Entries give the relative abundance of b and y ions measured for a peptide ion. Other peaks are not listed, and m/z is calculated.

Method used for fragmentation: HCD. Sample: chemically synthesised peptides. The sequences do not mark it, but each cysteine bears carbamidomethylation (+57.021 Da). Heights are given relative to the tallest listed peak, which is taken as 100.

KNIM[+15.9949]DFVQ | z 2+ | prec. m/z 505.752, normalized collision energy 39
[
147.076: 100.00 "y1"
243.145: 5.00 "b2"
246.145: 11.00 "y2"
252.136: 5.00 "b4²⁺"
309.649: 3.00 "b5²⁺"
356.229: 9.00 "b3"
503.265: 6.00 "b4"
618.292: 27.00 "b5"
765.360: 8.00 "b6"
864.428: 1.00 "b7"
]

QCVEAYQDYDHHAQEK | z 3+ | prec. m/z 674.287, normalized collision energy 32
[
147.113: 22.36 "y1"
276.155: 25.00 "y2"
289.096: 28.96 "b2"
306.659: 5.26 "y5²⁺"
375.188: 38.16 "y6²⁺"
388.165: 5.26 "b3"
404.214: 19.74 "y3"
432.702: 6.58 "y7²⁺"
475.251: 46.04 "y4"
514.233: 25.00 "y8²⁺"
571.747: 22.36 "y9²⁺"
612.310: 57.91 "y5"
635.776: 30.27 "y10²⁺"
717.308: 84.23 "y11²⁺"
749.369: 53.96 "y6"
751.308: 9.21 "b6"
752.826: 100.00 "y12²⁺"
817.348: 86.87 "y13²⁺"
864.396: 40.80 "y7"
866.882: 50.00 "y14²⁺"
937.874: 2.63 "b15²⁺"
946.897: 7.89 "y15²⁺"
1027.459: 31.57 "y8"
1142.486: 52.64 "y9"
1270.545: 19.74 "y10"
1433.608: 5.26 "y11"
1504.645: 3.95 "y12"
]

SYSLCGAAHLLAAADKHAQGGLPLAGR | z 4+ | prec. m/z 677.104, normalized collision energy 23
[
251.103: 26.10 "b2"
257.161: 4.35 "y5²⁺"
338.135: 17.40 "b3"
513.314: 8.70 "y5"
538.802: 8.70 "y11²⁺"
602.849: 13.05 "y12²⁺"
660.363: 4.35 "y13²⁺"
695.881: 4.35 "y14²⁺"
699.055: 30.44 "y22³⁺"
731.400: 8.70 "y15²⁺"
752.399: 60.89 "y23³⁺"
766.918: 17.40 "y16²⁺"
790.094: 30.44 "y24³⁺"
819.104: 100.00 "y25³⁺"
823.460: 8.70 "y17²⁺"
1184.637: 4.35 "y24²⁺"
]

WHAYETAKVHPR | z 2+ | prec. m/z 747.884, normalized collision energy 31
[
175.119: 7.00 "y1"
272.172: 14.00 "y2"
324.146: 97.02 "b2"
395.183: 33.01 "b3"
409.231: 14.00 "y3"
508.299: 9.00 "y4"
586.315: 13.00 "y10²⁺"
636.394: 6.00 "y5"
654.844: 48.00 "y11²⁺"
687.289: 6.00 "b5"
707.431: 10.00 "y6"
808.479: 22.00 "y7"
937.521: 24.00 "y8"
1100.585: 52.00 "y9"
1171.622: 100.00 "y10"
]

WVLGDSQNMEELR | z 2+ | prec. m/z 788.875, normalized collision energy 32
[
175.119: 13.00 "y1"
286.155: 40.99 "b2"
288.203: 16.00 "y2"
399.239: 4.00 "b3"
417.246: 8.00 "y3"
546.288: 10.00 "y4"
646.301: 5.00 "y11²⁺"
677.329: 10.00 "y5"
791.372: 18.01 "y6"
919.430: 12.00 "y7"
1006.462: 45.00 "y8"
1121.489: 15.00 "y9"
1160.504: 2.00 "b10"
1178.511: 68.02 "y10"
1291.595: 100.00 "y11"
1390.663: 12.00 "y12"
]

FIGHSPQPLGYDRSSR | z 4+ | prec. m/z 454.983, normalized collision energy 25
[
253.146: 2.00 "y4²⁺"
261.160: 5.00 "b2"
350.849: 13.00 "y9³⁺"
384.195: 7.00 "b7²⁺"
420.702: 14.00 "y7²⁺"
425.886: 2.00 "y11³⁺"
432.722: 2.00 "b8²⁺"
455.240: 18.99 "b4"
477.244: 8.00 "y8²⁺"
500.583: 3.00 "y13³⁺"
519.590: 31.01 "y14³⁺"
525.770: 100.00 "y9²⁺"
542.272: 3.00 "b5"
557.285: 16.00 "y15³⁺"
589.799: 2.00 "y10²⁺"
620.311: 2.00 "y5"
638.326: 16.00 "y11²⁺"
639.325: 4.00 "b6"
681.842: 11.00 "y12²⁺"
767.383: 5.00 "b7"
]

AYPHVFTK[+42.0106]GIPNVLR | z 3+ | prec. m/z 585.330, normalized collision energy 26
[
175.119: 2.00 "y1"
235.108: 3.00 "b2"
288.203: 1.00 "y2"
299.687: 28.00 "y5²⁺"
387.271: 1.00 "y3"
493.758: 2.00 "b8²⁺"
501.314: 4.00 "y4"
522.269: 10.00 "b9²⁺"
568.288: 4.00 "b5"
598.367: 100.00 "y5"
711.451: 2.00 "y6"
711.914: 1.00 "y12²⁺"
715.356: 3.00 "b6"
760.441: 14.00 "y13²⁺"
768.473: 11.00 "y7"
816.404: 2.00 "b7"
986.509: 6.00 "b8"
1043.531: 32.01 "b9"
1156.615: 8.00 "b10"
1186.694: 1.00 "y10"
]

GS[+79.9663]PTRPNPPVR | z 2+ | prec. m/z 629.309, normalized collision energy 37
[
175.119: 66.02 "y1"
274.187: 2.00 "y2"
371.240: 4.00 "y3"
418.248: 6.00 "y7²⁺"
468.293: 28.00 "y4"
468.772: 3.00 "y8²⁺"
517.299: 79.00 "y9²⁺"
679.389: 100.00 "y6"
]

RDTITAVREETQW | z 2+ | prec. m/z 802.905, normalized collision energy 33
[
205.097: 21.00 "y1"
272.135: 100.00 "b2"
329.680: 2.00 "b6²⁺"
333.156: 13.00 "y2"
373.183: 17.00 "b3"
379.214: 3.00 "b7²⁺"
434.203: 5.00 "y3"
457.264: 33.01 "b8²⁺"
486.267: 18.01 "b4"
521.786: 27.00 "b9²⁺"
586.307: 85.99 "b10²⁺"
587.315: 18.01 "b5"
636.831: 24.00 "b11²⁺"
658.352: 38.99 "b6"
700.860: 74.02 "b12²⁺"
757.420: 58.98 "b7"
848.390: 13.00 "y6"
947.458: 9.00 "y7"
1018.495: 16.00 "y8"
1119.543: 29.00 "y9"
1232.627: 18.01 "y10"
1333.675: 62.01 "y11"
1448.702: 22.00 "y12"
]